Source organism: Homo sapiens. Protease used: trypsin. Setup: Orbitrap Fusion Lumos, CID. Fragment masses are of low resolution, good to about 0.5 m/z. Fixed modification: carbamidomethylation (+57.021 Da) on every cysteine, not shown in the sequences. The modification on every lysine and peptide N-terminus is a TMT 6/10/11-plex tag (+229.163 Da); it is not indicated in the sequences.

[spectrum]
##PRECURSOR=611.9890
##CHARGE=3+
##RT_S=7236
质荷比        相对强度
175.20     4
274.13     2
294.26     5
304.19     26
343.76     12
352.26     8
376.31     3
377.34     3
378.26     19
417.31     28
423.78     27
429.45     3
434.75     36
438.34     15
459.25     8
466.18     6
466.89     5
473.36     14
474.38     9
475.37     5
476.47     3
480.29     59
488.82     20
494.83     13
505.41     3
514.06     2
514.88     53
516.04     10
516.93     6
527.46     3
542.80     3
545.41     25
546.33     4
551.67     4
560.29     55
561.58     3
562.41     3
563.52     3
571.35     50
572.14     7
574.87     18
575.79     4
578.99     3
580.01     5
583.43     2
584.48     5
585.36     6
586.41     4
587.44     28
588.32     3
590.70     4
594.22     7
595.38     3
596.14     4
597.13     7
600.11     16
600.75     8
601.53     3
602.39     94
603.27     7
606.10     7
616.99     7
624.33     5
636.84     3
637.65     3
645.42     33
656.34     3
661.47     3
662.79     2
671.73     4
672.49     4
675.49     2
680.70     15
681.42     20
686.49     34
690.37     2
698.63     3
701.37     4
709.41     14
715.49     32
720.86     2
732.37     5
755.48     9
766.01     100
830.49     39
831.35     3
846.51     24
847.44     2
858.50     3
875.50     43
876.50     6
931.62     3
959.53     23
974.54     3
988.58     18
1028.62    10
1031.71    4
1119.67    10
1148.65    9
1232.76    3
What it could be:
#1 SAAQVCLCLGQLER | 0.99
Formula: C73[13C]4H133N22[15N]O24S2
Monoisotopic mass: 1832.9440 Da
Mass error: +0.6 ppm
Explained intensity: 63%
Bonds covered: 11 of 13
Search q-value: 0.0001
Protein: Bromodomain adjacent to zinc finger domain protein 2A (BAZ2A, Q9UIF9)
Order not shown by the fragments: S1-A3
Fragment ions: y1 = 175.20 | y2 = 304.19 | y3 = 417.31 | y4 = 545.41 | y5 = 602.39 | y6 = 715.49 | y7 = 875.50 | y7²⁺ = 438.34 | y8 = 988.58 | y8²⁺ = 494.83 | y9 = 1148.65 | y9²⁺ = 574.87 | y10²⁺ = 624.33 | b3 = 459.25 | b4 = 587.44 | b5 = 686.49 | b5²⁺ = 343.76 | b6 = 846.51 | b6²⁺ = 423.78 | b7 = 959.53 | b7²⁺ = 480.29 | b8 = 1119.67 | b8²⁺ = 560.29 | b9 = 1232.76 | b10²⁺ = 645.42 | b11²⁺ = 709.41 | b12²⁺ = 766.01 | b13²⁺ = 830.49 | y5-NH3 = 585.36 | y4 isotope = 546.33 | b4 isotope = 588.32 | y5 isotope = 603.27 | b6 isotope = 847.44 | y7 isotope = 876.50